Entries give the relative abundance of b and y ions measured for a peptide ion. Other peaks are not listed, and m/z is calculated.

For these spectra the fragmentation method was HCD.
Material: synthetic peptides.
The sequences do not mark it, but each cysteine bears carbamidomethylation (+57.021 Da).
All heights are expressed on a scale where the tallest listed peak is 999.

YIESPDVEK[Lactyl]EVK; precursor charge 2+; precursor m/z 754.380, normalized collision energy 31
147.11 850 y1
246.18 127 y2
277.15 999 b2
375.22 130 y3
406.20 282 b3
493.23 278 b4
508.27 652 y8++
575.34 153 y4
631.79 41 b10++
704.38 339 y5
803.45 416 y6
918.48 187 y7
1015.53 948 y8
1102.56 374 y9
1231.61 911 y10
1361.65 10 b11

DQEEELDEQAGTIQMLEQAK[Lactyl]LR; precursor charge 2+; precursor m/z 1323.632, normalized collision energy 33
175.12 502 y1
244.09 999 b2
288.20 318 y2
373.14 700 b3
488.32 311 y3
559.36 298 y4
687.41 866 y5
816.46 595 y6
929.54 466 y7
1060.58 642 y8
1188.64 618 y9
1459.79 659 y12
1530.83 728 y13
1658.89 317 y14

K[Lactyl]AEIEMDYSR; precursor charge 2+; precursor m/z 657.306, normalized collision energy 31
175.12 870 y1
262.15 102 y2
272.16 881 b2
401.20 746 b3
425.21 358 y3
457.21 7 y7++
514.29 122 b4
540.24 203 y4
557.25 34 y9++
570.25 15 b9++
643.33 10 b5
671.28 299 y5
800.32 621 y6
913.41 600 y7
1042.45 999 y8
1113.49 527 y9

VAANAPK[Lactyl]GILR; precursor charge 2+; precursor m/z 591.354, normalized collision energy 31
171.11 566 b2
175.12 150 y1
242.15 121 b3
288.20 190 y2
329.72 11 y5++
356.19 117 b4
378.24 292 y6++
401.29 26 y3
413.76 87 y7++
427.23 78 b5
458.31 109 y4
470.78 4 y8++
658.42 67 y5
724.40 11 b7
755.48 999 y6
826.51 267 y7
894.50 3 b9
940.56 258 y8
1011.59 230 y9
1082.63 53 y10

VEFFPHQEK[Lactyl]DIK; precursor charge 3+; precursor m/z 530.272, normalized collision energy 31
147.11 509 y1
229.12 698 b2
260.20 651 y2
375.22 34 y3
376.19 33 b3
379.19 2 b6++
485.25 472 y7++
507.74 22 b8++
523.26 9 b4
533.78 999 y8++
575.34 124 y4
607.31 260 y9++
665.31 22 b10++
680.85 81 y10++
704.38 87 y5
745.37 107 y11++
832.44 271 y6
969.50 99 y7
1066.55 455 y8
1213.62 10 y9
1214.58 17 b9
1329.61 8 b10

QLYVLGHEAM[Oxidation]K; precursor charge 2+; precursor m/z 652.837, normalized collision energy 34
147.11 320 y1
242.15 479 b2
294.15 136 y2
344.66 31 y6++
365.19 169 y3
401.20 73 y7++
405.21 406 b3
450.73 43 y8++
494.23 192 y4
504.28 49 b4
532.27 54 y9++
588.81 34 y10++
631.29 148 y5
674.39 999 b6
688.31 587 y6
801.39 508 y7
900.46 310 y8
1011.53 31 b9
1063.52 347 y9

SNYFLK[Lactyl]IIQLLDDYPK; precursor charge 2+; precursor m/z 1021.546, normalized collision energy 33
147.11 490 y1
202.08 999 b2
244.17 874 y2
365.15 975 b3
407.23 443 y3
512.21 156 b4
522.26 311 y4
625.30 186 b5
637.28 339 y5
750.37 253 y6
825.41 141 b6
863.45 306 y7
991.51 339 y8
1104.59 719 y9
1217.68 554 y10
1417.79 312 y11
1530.88 219 y12